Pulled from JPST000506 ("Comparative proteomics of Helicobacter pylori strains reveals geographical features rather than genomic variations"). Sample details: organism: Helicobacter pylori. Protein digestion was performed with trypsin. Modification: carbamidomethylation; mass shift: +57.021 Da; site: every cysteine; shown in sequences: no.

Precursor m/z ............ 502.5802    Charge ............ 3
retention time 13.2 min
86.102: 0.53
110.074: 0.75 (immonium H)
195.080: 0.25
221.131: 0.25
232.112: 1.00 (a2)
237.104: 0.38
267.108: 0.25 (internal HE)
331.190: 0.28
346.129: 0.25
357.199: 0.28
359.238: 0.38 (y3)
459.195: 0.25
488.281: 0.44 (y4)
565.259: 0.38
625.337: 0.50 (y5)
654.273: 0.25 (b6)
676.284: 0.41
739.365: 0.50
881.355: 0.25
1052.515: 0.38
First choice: CVGHAEINHEALR (moderate, 75%) / CVGHAEINHEAIR (very weak, 15%)
The I/L forms fit the peaks equally well.